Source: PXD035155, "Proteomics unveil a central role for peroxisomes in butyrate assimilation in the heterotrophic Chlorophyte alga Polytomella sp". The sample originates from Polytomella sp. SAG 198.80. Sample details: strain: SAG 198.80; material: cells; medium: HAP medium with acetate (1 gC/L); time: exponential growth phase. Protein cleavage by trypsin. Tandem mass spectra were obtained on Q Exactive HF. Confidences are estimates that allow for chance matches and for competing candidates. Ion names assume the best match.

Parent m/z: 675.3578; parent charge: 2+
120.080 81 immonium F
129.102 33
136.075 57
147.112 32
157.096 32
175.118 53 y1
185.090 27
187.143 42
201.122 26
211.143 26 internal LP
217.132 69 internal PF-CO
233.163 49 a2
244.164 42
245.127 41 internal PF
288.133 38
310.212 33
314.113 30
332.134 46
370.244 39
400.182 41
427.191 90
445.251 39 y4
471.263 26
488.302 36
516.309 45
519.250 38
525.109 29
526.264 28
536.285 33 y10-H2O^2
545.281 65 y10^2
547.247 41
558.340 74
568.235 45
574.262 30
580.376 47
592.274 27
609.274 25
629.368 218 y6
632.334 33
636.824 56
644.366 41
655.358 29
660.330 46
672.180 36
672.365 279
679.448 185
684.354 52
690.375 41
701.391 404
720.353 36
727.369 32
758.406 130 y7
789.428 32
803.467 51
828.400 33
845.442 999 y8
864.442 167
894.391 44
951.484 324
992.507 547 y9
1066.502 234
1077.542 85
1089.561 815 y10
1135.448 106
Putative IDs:
- FLPFSEAIAQAR	0.99
Calculated monoisotopic mass: 1348.7139 Da
Precursor error: -9.5 ppm
Bonds covered: 7 of 11
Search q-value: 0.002
Protein: Uncharacterized protein (PPAR00522_LOCUS21713, A0A7S0VKX9)
Stretches of unproven order: F1-L2, A7-I8, A9-A11